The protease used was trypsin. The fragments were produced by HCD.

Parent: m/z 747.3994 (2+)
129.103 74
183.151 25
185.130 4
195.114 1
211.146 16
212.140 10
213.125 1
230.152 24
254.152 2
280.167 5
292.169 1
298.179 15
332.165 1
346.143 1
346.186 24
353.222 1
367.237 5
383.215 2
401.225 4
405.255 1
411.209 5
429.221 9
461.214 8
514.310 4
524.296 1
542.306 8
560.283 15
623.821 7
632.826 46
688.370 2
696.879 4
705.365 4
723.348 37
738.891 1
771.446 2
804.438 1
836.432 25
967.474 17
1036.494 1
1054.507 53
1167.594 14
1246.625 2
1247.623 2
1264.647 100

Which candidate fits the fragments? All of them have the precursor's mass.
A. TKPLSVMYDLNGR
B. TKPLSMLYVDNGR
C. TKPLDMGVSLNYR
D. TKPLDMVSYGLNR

(B)

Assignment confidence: very high
Peak labels:
| m/z | ion |
|---|---|
| 346.186 | y3 |
| 461.214 | y4 |
| 560.283 | y5 |
| 723.348 | y6 |
| 836.432 | y7 |
| 967.474 | y8 |
| 1054.507 | y9 |
| 1167.594 | y10 |
| 1264.647 | y11 |
| 632.826 | y11 2+ |
| 696.879 | y12 2+ |
| 230.152 | b2 |
| 771.446 | b7 |
| 1036.494 | y9-H2O |
| 1246.625 | y11-H2O |
| 1247.623 | y11-NH3 |
| 623.821 | y11-H2O 2+ |
| 212.140 | b2-H2O |
| 213.125 | b2-NH3 |
| 738.891 | precursor-NH3 2+ |
| 183.151 | internal-PL-CO |
| 211.146 | internal-PL |
| 280.167 | internal-PLS-H2O |
| 298.179 | internal-PLS |
| 332.165 | internal-LSM |
| 429.221 | internal-PLSM |
| 542.306 | internal-PLSML |
| 705.365 | internal-PLSMLY |